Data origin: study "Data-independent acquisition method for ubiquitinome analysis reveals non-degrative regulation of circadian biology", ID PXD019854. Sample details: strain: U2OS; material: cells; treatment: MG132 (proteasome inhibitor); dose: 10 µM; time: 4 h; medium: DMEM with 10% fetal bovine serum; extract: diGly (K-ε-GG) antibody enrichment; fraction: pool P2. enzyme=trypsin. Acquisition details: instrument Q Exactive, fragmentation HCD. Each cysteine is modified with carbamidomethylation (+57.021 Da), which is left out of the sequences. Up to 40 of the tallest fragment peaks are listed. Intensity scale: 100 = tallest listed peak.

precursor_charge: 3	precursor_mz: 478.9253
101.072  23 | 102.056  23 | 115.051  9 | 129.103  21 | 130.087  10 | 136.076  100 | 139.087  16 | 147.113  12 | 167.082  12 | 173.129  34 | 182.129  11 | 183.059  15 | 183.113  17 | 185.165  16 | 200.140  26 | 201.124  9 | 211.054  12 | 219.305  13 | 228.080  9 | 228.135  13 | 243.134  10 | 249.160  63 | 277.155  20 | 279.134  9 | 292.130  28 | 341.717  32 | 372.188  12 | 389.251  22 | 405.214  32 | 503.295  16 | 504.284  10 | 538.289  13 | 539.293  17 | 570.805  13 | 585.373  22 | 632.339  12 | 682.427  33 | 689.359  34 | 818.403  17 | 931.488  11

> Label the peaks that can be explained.
| m/z | ion |
|---|---|
| 147.113 | y1 +K |
| 389.251 | y2 +K(+114.04) |
| 503.295 | y3 +N |
| 632.339 | y4 +E |
| 689.359 | y5 +G |
| 818.403 | y6 +E |
| 931.488 | y7 +L |
| 277.155 | b2 +LY |
| 405.214 | b3 +Q |
| 504.284 | b4 +V |
| 129.103 | y1-H2O |
| 130.087 | y1-NH3 |
| 570.805 | y9-H2O++ |
| 249.160 | a2 |
| 200.140 | int(QV-CO) |
| 228.135 | int(QV) |
| 243.134 | int(LE) |
| 292.130 | int(YQ) |
| 101.072 | imm Q |
| 102.056 | imm E |
| 136.076 | imm Y |

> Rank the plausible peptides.
1) LYQVLEGENK(+114.04)K | confident

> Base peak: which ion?
m/z 136.076 is due to imm Y, that is, the immonium ion of tyrosine.

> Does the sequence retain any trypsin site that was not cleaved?
No.